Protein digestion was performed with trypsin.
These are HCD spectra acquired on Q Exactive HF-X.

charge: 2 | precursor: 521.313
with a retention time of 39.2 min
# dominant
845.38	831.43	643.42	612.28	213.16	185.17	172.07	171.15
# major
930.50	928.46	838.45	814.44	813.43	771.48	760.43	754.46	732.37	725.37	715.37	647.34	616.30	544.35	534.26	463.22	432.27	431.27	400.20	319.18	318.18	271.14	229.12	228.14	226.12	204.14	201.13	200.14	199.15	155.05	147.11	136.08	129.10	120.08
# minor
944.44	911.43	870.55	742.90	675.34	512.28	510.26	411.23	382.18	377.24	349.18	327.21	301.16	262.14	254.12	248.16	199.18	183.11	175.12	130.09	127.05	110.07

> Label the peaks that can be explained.
m/z 147.11: y1+ +K
m/z 204.14: y2+ +G
m/z 318.18: y3+ +N
m/z 431.27: y4+ +I
m/z 544.35: y5+ +L
m/z 643.42: y6+ +V
m/z 771.48: y7+ +Q
m/z 870.55: y8+ +V
m/z 172.07: b2+ +GN
m/z 271.14: b3+ +V
m/z 129.10: y1-H2O+
m/z 130.09: y1-NH3+
m/z 301.16: y3-NH3+
m/z 754.46: y7-NH3+
m/z 155.05: b2-NH3+
m/z 254.12: b3-NH3+
m/z 382.18: b4-NH3+
m/z 327.21: int. VQV

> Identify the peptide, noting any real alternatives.
GNVQVLINGK (prob. 99%)
Probably mixed in: IVVGYTYTK, charge 2, m/z 522.30; its peaks: b2+ 213.16, y2+ 248.16, y3+ 411.23, y4+ 512.28, y5+ 675.34, y6+ 732.37, y7+ 831.43, y8+ 930.50